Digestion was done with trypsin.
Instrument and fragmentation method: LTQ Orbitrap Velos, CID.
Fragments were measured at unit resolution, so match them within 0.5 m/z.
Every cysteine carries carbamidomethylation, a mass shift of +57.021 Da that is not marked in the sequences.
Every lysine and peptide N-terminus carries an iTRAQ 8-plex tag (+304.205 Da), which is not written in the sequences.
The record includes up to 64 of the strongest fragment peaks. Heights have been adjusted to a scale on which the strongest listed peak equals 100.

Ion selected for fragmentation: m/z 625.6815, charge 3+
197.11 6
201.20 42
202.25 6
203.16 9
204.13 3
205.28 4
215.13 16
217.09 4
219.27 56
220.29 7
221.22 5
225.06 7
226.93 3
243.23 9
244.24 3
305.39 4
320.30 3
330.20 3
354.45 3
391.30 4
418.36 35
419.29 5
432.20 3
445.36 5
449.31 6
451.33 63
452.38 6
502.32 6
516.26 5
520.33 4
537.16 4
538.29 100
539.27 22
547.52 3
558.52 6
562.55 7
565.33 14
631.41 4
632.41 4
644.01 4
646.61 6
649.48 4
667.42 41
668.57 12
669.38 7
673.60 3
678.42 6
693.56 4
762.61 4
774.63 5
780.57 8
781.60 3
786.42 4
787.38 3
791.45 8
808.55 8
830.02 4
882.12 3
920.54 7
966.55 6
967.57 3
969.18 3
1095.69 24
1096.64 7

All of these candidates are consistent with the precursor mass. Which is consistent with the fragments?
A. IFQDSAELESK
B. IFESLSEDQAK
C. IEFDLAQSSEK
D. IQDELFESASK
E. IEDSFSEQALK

A, which is IFQDSAELESK. How many b and y ions match? 10 for A, 5 for B, 5 for C, 4 for D and 3 for E.

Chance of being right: 99%
Fragment assignments: 418.36 = b1, 419.29 = b1 isotope, 451.33 = y1, 452.38 = y1 isotope, 520.33 = y2-H2O, 538.29 = y2, 539.27 = y2 isotope, 565.33 = b2, 649.48 = y3-H2O, 667.42 = y3, 668.57 = y3 isotope, 693.56 = b3, 762.61 = y4-H2O, 780.57 = y4, 781.60 = y4 isotope, 791.45 = b4-NH3, 808.55 = b4, 966.55 = b6, 967.57 = b6 isotope, 1095.69 = b7, 1096.64 = b7 isotope